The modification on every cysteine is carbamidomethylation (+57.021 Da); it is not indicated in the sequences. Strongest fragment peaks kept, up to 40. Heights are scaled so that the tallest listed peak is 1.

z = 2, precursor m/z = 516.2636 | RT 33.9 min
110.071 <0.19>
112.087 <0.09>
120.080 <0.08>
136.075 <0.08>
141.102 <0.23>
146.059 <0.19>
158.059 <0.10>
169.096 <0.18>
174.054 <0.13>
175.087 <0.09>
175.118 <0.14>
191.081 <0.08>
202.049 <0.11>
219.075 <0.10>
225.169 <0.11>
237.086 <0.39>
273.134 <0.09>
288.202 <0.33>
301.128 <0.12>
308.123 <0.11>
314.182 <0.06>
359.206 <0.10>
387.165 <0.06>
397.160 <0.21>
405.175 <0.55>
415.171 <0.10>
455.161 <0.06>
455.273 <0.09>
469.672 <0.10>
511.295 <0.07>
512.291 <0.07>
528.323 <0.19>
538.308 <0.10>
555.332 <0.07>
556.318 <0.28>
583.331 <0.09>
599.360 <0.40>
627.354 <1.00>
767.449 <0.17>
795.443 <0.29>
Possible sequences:
1. RLANTAPAW[+31.9898]	90%
Modified residues: dioxidation on W9 | Error: -6.7 ppm | Explained intensity: 61% | Bond coverage: 5 of 8 | Protein's organism: Homo sapiens | Order not shown by the fragments: R1-N4
Fragment assignments: immonium R-NH3 112.087, internal AP-CO 141.102, internal AP 169.096, y1-H2O 219.075, y1 237.086, y2 308.123, b6(2+) 314.182, y3-H2O 387.165, y3 405.175, b4 455.273, a5 528.323, b5-H2O 538.308, b5 556.318, a6 599.360, b6 627.354, a8 767.449, b8 795.443

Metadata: The sample was taken from Homo sapiens. Sample conditions: strain: Expi293F; material: purified recombinant PBAF complex bound to acetylated nucleosome; treatment: DSS cross-linking with ADP-BeF3. The peptides result from digestion with trypsin. Acquisition details: instrument Q Exactive, fragmentation HCD.